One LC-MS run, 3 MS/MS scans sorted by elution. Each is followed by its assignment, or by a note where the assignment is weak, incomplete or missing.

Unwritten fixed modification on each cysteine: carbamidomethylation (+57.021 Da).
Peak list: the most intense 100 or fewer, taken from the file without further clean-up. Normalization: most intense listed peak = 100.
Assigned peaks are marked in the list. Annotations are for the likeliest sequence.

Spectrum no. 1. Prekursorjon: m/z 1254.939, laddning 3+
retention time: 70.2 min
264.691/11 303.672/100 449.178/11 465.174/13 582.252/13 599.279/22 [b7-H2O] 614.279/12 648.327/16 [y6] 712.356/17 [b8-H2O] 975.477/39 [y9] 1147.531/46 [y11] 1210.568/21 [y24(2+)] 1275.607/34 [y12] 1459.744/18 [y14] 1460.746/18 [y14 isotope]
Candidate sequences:
1. GSSNATVLGDDNVIGNNFGSGNNVAIKGDNNVNSNSVK, 0.60
2. another sequence or form, 0.40

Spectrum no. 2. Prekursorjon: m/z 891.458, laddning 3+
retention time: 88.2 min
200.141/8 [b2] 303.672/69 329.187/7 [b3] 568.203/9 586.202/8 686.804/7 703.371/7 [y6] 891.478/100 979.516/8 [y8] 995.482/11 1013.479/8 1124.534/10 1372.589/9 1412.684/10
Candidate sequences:
1. AKETQSPIYELGQTFYLVDKGER, 0.60
2. another sequence or form, 0.40

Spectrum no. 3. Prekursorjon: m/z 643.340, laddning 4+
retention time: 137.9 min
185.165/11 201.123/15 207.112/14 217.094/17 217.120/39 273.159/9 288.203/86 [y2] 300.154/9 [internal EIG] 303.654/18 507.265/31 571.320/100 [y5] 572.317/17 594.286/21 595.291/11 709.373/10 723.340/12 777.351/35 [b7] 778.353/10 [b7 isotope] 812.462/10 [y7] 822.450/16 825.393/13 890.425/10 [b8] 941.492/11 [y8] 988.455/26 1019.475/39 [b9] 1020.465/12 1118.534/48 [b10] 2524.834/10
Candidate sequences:
1. HPEIGENLEVLLADVEQIPADIR, 0.90

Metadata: The analysed material came from Streptococcus mutans serotype C. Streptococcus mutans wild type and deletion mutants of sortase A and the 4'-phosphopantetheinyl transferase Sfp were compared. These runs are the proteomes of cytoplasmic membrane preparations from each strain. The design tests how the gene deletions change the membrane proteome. Sample details: material: cytoplasmic membrane; medium: Terleckyj defined medium; genotype: wild type. The proteins underwent trypsin digestion. These spectra were measured on Q Exactive HF.